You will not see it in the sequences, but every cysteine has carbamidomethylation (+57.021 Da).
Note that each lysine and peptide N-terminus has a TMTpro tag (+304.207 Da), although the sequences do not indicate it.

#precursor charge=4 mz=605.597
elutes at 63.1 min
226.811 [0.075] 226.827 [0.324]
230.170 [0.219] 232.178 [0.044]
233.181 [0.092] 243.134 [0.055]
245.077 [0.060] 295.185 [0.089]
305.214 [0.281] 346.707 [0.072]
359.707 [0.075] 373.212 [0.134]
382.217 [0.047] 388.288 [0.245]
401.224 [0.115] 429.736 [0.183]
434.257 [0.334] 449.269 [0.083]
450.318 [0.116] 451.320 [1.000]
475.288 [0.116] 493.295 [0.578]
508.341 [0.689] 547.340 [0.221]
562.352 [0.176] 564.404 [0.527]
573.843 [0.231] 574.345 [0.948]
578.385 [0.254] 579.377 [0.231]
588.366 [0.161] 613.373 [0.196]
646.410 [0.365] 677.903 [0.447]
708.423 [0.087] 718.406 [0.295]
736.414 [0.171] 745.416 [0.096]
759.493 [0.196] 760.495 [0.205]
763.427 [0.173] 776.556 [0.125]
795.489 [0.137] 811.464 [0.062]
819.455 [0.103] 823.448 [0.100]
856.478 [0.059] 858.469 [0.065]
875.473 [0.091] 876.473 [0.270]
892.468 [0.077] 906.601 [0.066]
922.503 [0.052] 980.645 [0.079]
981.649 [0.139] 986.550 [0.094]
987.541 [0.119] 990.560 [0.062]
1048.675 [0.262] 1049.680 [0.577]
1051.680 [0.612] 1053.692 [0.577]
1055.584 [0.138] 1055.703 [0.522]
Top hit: TSVGSWKLEDEAGK
Confidence: almost certain
Chemical formula: C89[13C]21H178N20[15N]6O33
Share of listed intensity explained: 30%
Bonds covered: 9 of 13
Protein: Putative polyketide cyclase (Bd1923, Q6MLT2)
Position in protein: 85-98
Species: Bdellovibrio bacteriovorus
Observed mass: 2418.359 Da
Stretches of unproven order: T1-S2, V3-S5, L8-E9
Annotation: 451.320 [y1], 508.341 [y2], 493.295 [b2], 677.903 [b7 2+], 718.406 [b5-H2O], 305.214 [cleaved tag], 579.377 [y3], 562.352 [y3-NH3], 736.414 [b5], 475.288 [b2-H2O], 823.448 [y5], 708.423 [y4], 856.478 [b10 2+], 922.503 [b6]

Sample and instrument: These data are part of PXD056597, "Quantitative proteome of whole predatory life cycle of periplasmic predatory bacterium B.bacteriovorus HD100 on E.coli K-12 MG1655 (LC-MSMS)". Origin (species): Bdellovibrio bacteriovorus HD100. Sample details: strain: HD100 and K-12 MG1655; material: cell pellet; genotype: wild type; medium: Ca/HEPES buffer. The digesting enzyme was trypsin. The measurements were made on Orbitrap Fusion Lumos.